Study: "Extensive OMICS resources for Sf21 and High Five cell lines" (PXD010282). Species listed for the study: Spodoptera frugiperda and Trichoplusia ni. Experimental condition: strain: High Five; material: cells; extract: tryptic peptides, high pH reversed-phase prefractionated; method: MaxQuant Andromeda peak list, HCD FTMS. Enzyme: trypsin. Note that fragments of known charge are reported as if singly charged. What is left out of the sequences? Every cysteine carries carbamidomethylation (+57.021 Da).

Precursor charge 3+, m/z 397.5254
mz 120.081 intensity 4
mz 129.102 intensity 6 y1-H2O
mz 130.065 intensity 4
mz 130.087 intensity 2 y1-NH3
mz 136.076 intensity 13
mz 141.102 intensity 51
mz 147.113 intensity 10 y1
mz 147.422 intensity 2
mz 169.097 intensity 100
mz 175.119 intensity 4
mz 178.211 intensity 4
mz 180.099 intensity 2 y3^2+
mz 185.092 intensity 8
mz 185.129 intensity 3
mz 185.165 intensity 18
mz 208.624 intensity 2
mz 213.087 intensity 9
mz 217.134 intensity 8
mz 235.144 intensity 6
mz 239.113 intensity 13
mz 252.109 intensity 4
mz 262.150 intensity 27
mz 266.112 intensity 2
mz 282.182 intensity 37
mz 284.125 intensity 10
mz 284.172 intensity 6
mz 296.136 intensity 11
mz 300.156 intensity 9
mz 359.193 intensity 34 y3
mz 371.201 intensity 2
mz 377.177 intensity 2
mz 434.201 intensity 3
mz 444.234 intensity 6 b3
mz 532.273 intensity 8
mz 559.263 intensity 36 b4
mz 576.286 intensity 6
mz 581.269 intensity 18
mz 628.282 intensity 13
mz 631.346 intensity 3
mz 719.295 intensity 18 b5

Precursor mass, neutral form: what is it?
From (m/z − 1.00728) × 3 we get 1189.554 Da.

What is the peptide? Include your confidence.
1. RTWDCIPDK [near certain]

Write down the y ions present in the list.
y1 and y3.

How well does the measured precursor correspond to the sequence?
The calculated m/z is 397.5256, so the error is -0.5 ppm.